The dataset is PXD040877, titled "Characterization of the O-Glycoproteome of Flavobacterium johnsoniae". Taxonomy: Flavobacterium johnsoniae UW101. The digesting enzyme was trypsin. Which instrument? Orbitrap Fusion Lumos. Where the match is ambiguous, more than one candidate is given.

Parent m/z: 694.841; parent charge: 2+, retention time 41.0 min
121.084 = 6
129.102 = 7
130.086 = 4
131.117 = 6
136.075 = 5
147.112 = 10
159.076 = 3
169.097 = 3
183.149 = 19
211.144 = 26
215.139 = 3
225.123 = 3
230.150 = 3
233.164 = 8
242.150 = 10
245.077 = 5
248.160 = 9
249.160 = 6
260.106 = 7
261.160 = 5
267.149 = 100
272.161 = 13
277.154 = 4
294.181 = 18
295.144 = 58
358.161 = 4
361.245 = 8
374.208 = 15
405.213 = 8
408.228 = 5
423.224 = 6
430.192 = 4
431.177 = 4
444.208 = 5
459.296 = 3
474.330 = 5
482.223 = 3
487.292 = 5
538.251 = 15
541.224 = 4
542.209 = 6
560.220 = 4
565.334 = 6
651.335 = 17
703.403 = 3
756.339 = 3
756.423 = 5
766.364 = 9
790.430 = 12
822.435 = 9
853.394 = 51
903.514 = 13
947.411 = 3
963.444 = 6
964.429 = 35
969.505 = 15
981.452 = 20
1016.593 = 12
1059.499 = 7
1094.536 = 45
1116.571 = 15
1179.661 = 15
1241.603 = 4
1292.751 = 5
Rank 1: FFLQSDIDEFK, 99%
Modified residues: none; Matched intensity: 62%; Bond coverage: 10 of 10; Species: Flavobacterium johnsoniae; Residues the ladder does not order: none
Fragment matches: 129.102: y1-H2O | 130.086: y1-NH3 | 147.112: y1 | 233.164: internal FL-CO | 242.150: internal LQ | 245.077: internal DE | 261.160: internal FL | 267.149: a2 | 277.154: y2-NH3 | 294.181: y2 | 295.144: b2 | 358.161: internal IDE | 405.213: y3-H2O | 408.228: b3 | 423.224: y3 | 431.177: internal SDID | 444.208: internal LQSD | 482.223: y8-H2O²⁺ | 538.251: y4 | 651.335: y5 | 766.364: y6 | 853.394: y7 | 963.444: y8-H2O | 964.429: y8-NH3 | 981.452: y8 | 1094.536: y9 | 1241.603: y10
Further peaks fit a co-eluting peptide: TGIFFEQGFITK, 2+, precursor 694.37. Ions: 159.076: b2 | 248.160: y2 | 272.161: b3 | 361.245: y3 | 565.334: y5 | 822.435: y7 | 969.505: y8 | 1116.571: y9